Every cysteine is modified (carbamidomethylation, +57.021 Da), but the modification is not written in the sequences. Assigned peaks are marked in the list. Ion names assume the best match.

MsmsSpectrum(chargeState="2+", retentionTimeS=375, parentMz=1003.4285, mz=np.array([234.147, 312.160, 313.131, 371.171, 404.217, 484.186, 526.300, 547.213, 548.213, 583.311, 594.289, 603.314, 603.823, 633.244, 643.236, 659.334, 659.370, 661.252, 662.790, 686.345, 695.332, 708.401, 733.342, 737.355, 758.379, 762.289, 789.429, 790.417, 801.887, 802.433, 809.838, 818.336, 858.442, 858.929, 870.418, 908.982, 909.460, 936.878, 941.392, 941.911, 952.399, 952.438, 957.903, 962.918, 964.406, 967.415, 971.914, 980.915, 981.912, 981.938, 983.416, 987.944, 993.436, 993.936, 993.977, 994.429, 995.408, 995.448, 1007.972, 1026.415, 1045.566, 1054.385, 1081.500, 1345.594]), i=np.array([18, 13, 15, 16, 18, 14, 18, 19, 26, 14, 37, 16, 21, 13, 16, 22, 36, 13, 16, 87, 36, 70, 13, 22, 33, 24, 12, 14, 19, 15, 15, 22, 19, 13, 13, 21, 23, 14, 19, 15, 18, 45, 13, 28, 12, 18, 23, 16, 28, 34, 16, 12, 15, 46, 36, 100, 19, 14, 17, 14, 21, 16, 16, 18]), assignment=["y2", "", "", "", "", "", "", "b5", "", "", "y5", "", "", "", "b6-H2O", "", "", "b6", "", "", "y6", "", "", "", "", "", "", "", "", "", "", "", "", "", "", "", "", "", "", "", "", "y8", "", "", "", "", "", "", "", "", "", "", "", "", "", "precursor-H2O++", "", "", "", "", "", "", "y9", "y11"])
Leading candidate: STGDWNTYEEQTCSISK
Certainty: 0.90
Formula: C83H124N22O34S; Calculated monoisotopic mass: 2004.8371 Da; Matched intensity: 22%; Backbone bonds with an ion: 7 of 16; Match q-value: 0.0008; Protein match: Endo-1,4-beta-xylanase Z (xynZ, P10478); Species: Acetivibrio thermocellus; Measured neutral mass: 2004.842 Da

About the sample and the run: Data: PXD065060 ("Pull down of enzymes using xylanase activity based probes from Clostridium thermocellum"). Source species: Acetivibrio thermocellus DSM 2360. The sample: strain: DSM 2360; material: secretome; medium: MTC medium with cellobiose. The protease used was trypsin. Instrument of acquisition: timsTOF HT.